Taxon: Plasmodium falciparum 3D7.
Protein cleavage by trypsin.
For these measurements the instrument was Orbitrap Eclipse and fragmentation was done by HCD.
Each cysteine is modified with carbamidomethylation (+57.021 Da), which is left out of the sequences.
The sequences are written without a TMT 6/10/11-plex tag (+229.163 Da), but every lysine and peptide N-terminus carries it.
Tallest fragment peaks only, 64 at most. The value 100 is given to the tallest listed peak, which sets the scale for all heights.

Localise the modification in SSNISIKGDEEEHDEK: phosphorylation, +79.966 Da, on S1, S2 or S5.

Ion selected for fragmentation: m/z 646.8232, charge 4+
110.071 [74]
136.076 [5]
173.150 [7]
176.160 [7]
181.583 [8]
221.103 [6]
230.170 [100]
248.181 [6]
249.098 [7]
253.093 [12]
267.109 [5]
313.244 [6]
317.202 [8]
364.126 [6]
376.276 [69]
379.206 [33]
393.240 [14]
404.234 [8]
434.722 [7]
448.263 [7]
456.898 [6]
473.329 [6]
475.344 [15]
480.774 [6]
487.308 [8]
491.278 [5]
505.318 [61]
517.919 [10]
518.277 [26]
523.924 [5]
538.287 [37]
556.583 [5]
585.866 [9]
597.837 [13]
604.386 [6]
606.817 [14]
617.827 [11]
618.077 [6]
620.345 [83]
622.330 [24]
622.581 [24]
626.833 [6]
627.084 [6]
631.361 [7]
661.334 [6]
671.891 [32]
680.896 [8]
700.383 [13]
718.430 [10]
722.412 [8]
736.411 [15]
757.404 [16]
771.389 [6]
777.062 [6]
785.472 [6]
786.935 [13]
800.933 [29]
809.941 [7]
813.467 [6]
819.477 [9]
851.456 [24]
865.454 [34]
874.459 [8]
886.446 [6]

It is on S5, making the peptide SSNIS[+79.9663]IKGDEEEHDEK. Take b2 at 404.234, b3 at 518.277 and b4 at 631.361: this evidence fits S5 and not S2. A modification at S5 accounts for b1 at 317.202, b2 at 404.234 and b3 at 518.277, whereas one at S1 does not.

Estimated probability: 99%
Fragment ions:
- immonium H, 110.07
- cleaved tag, 230.17
- EH-18 internal, 249.10
- HD internal, 253.09
- EH internal, 267.11
- b1, 317.20
- y1, 376.28
- y4(2+), 379.21
- b2, 404.23
- y5-18(2+), 434.72
- y2-18, 487.31
- y2, 505.32
- b3, 518.28
- b7-98(2+), 585.87
- y3, 620.35
- precursor-98(4+), 622.33
- precursor-98(4+) 13C, 622.58
- b4, 631.36
- b9-98(2+), 671.89
- b5-98, 700.38
- b10-98(2+), 736.41
- y4, 757.40
- b11-98(2+), 800.93
- b6-98, 813.47
- b12-98(2+), 865.45
- y5, 886.45